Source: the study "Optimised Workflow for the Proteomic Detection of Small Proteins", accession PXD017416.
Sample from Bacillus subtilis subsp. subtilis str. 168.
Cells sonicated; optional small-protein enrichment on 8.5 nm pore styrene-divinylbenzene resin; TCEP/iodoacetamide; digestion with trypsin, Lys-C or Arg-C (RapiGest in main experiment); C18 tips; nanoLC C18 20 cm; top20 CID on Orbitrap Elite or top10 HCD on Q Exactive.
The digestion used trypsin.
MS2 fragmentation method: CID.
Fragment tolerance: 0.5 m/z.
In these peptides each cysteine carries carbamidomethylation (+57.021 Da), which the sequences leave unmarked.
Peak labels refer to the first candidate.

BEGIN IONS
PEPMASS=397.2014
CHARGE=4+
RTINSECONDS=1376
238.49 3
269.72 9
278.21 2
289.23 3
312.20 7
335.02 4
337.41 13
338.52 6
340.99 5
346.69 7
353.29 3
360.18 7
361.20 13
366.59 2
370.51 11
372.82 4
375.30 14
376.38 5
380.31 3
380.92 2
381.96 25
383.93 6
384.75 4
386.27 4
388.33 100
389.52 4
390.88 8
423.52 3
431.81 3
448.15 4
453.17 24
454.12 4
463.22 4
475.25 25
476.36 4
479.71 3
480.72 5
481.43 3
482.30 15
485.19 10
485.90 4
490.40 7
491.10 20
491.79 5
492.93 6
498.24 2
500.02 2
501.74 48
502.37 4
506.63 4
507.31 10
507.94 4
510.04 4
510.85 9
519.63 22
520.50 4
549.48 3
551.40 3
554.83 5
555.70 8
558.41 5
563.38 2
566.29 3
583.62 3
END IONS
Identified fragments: 375.30 is y7²⁺, 453.17 is b4, 454.12 is b4 13C, 482.30 is y9²⁺, 501.74 is y10-H2O²⁺, 507.31 is b10-H2O²⁺, 510.85 is y10²⁺, 566.29 is b5
Top hit: (+43.01)-SHANIGTIGHVDHGK (prob. 85%)
PTMs: carbamylation on the N-terminus
Elemental formula: C66H104N24O22
Calculated mass: 1584.7757 Da
Mass error: +0.5 ppm
Matched intensity: 22%
Bonds covered: 4 of 14
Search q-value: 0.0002
Protein match: Elongation factor Tu (tuf, P33166)
Position in protein: 11-25
Organism: Bacillus subtilis
Observed mass: 1584.776 Da
Order not fixed by the main ion series: S1-N4, T7-I8, G9-K15